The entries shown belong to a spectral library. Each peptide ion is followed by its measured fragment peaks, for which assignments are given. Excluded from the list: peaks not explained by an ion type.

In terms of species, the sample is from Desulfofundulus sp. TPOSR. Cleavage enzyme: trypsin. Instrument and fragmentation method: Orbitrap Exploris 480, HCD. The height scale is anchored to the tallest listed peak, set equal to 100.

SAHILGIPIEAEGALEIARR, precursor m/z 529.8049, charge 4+
102.056 [5] <imm E>
110.072 [5] <imm H>
175.120 [9] <y1>
183.150 [21] <int(IP-CO)>
211.146 [7] <int(IP)>
215.140 [13] <int(IE-CO)>
243.135 [5] <int(IE)>
296.138 [13] <b3>
340.190 [5] <int(PIE)>
395.237 [6] <b8^2+>
443.269 [14] <y8^2+>
475.602 [22] <y13^3+>
507.786 [12] <y9^2+>
522.310 [7] <b5>
543.310 [36] <y10^2+>
579.327 [34] <b6>
598.824 [12] <y11-H2O^2+>
607.831 [100] <y11^2+>
664.373 [38] <y12^2+>
692.413 [31] <b7>
712.898 [43] <y13^2+>
Conf.: confident

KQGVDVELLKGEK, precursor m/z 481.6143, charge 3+
101.071 [7] <imm Q>
101.108 [5] <a1>
102.055 [29] <imm E>
129.103 [100] <y1-H2O>
130.087 [12] <y1-NH3>
147.114 [12] <y1>
239.152 [5] <b2-H2O>
240.133 [9] <b2-NH3>
242.189 [5] <int(LK)>
287.683 [6] <y5^2+>
333.178 [27] <y3>
344.224 [14] <y6^2+>
396.224 [4] <b4-NH3>
399.742 [8] <y7-H2O^2+>
408.749 [5] <y7^2+>
443.263 [5] <y4-H2O>
458.284 [11] <y8^2+>
461.274 [27] <y4>
475.939 [19] <precursor-NH3^3+>
511.256 [10] <b5-NH3>
515.795 [5] <y9^2+>
528.279 [34] <b5>
556.345 [5] <y5-H2O>
574.358 [35] <y5>
593.839 [17] <y11^2+>
627.348 [26] <b6>
648.864 [16] <b12^2+>
649.363 [25] <y12-NH3^2+>
657.867 [10] <y12^2+>
687.444 [36] <y6>
739.362 [5] <b7-NH3>
756.390 [24] <b7>
798.476 [9] <y7-H2O>
816.486 [27] <y7>
869.470 [9] <b8>
915.556 [7] <y8>
982.562 [4] <b9>
1030.584 [12] <y9>
Conf.: confident

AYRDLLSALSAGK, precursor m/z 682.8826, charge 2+
129.103 [100] <y1-H2O>
130.087 [18] <y1-NH3>
136.076 [39] <imm Y>
147.113 [27] <y1>
204.135 [32] <y2>
275.173 [19] <y3>
362.205 [18] <y4>
673.879 [9] <precursor-H2O^2+>
674.372 [17] <precursor-NH3^2+>
732.398 [10] <b6>
819.441 [11] <b7>
890.475 [22] <b8>
975.563 [14] <a9>
1003.559 [22] <b9>
1090.584 [13] <b10>
1161.628 [11] <b11>
Conf.: confident

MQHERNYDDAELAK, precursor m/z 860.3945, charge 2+
104.053 [2] <imm M>
129.103 [15] <y1-H2O>
130.087 [8] <y1-NH3>
147.113 [16] <y1>
200.140 [4] <y2-H2O>
218.151 [30] <y2>
260.108 [5] <b2>
331.235 [16] <y3>
397.166 [4] <b3>
460.277 [6] <y4>
526.208 [4] <b4>
531.313 [17] <y5>
537.720 [4] <b8^2+>
595.241 [19] <b9^2+>
622.252 [2] <b10-NH3^2+>
630.759 [37] <b10^2+>
646.342 [10] <y6>
682.306 [3] <b5>
686.277 [4] <b11-H2O^2+>
686.771 [7] <b11-NH3^2+>
695.280 [100] <b11^2+>
721.835 [3] <y12-H2O^2+>
722.326 [3] <y12-NH3^2+>
730.836 [9] <y12^2+>
751.822 [31] <b12^2+>
778.339 [2] <b6-H2O>
787.338 [17] <b13^2+>
796.350 [4] <b6>
851.388 [7] <precursor-H2O^2+>
851.884 [17] <precursor-NH3^2+>
1038.466 [2] <y9>
1074.451 [16] <b8>
1189.472 [25] <b9>
1260.520 [12] <b10>
1389.548 [38] <b11>
1474.651 [4] <a12>
1502.641 [16] <b12>
1545.683 [3] <a13>
1573.672 [10] <b13>
Conf.: confident